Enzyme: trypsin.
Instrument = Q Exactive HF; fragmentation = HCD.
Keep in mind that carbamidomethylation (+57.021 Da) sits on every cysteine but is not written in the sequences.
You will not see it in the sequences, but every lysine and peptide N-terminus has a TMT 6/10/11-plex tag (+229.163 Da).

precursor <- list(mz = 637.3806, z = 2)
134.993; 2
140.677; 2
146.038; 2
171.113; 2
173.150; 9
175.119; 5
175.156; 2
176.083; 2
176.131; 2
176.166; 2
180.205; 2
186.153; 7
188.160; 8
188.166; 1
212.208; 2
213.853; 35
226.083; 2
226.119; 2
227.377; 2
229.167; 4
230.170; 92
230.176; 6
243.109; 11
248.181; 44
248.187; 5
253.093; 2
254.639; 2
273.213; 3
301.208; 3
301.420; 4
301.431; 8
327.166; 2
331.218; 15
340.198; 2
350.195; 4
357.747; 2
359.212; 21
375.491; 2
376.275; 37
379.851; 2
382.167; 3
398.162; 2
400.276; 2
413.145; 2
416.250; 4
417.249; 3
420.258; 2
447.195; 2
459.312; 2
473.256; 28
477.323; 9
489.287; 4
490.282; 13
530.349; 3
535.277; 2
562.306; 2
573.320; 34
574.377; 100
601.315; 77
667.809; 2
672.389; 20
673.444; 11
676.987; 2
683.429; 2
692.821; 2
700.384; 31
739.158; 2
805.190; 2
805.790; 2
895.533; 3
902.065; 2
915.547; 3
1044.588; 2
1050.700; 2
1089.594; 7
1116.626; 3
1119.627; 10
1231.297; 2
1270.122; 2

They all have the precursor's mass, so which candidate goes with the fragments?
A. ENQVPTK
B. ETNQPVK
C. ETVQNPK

ENQVPTK, candidate A.

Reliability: 0.99
Peak assignments:
376.275 y1
477.323 y2
574.377 y3
673.444 y4
915.547 y6
359.212 b1
473.256 b2
601.315 b3
700.384 b4
459.312 y2-H2O
331.218 a1
573.320 a3
672.389 a4
243.109 int. NQ
230.170 tag ion